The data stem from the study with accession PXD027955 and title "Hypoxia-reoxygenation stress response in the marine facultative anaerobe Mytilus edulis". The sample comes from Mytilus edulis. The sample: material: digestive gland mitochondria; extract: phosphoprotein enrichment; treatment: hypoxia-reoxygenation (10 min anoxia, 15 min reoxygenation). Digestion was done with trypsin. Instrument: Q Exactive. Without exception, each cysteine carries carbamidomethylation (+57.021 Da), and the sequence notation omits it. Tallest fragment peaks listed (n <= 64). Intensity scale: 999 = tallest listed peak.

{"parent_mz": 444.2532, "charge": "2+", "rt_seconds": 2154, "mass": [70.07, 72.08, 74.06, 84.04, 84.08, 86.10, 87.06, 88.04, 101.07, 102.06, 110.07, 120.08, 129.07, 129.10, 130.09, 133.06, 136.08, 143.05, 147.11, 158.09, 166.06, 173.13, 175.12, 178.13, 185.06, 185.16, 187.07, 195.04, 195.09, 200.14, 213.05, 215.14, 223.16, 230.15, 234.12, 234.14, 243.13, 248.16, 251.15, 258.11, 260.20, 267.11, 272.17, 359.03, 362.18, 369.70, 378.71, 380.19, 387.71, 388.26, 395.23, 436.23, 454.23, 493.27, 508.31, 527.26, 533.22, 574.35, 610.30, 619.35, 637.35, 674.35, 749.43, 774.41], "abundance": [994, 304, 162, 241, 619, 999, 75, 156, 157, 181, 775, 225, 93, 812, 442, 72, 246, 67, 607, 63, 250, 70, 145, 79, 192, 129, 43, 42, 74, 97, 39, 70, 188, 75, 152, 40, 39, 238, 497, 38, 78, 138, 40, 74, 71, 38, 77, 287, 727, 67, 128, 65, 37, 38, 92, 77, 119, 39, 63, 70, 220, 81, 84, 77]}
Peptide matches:
#1 LHEIFTK, 99%
Calculated monoisotopic mass: 886.4913 Da
Precursor mass error: +0.7 ppm
Intensity explained: 65%
Backbone bonds with an ion: 6 of 6
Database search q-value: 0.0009
Protein match: SLC25A23S (MEDL_18831, A0A8S3RCR9)
Residues: 86-92
Species: Mytilus edulis
Observed mass: 886.492 Da
Explained peaks: 147.11 -> y1, 248.16 -> y2, 395.23 -> y3, 508.31 -> y4, 637.35 -> y5, 774.41 -> y6, 387.71 -> y6²⁺, 251.15 -> b2, 380.19 -> b3, 493.27 -> b4, 129.10 -> y1-H2O, 130.09 -> y1-NH3, 230.15 -> y2-H2O, 619.35 -> y5-H2O, 378.71 -> y6-H2O²⁺, 362.18 -> b3-H2O, 223.16 -> a2, 215.14 -> int EI-CO, 243.13 -> int EI, 267.11 -> int HE, 527.26 -> int HEIF, 74.06 -> Imm-T, 84.04 -> Imm-E-H2O, 84.08 -> Imm-K-NH3, 86.10 -> Imm-L/I, 102.06 -> Imm-E, 110.07 -> Imm-H, 120.08 -> Imm-F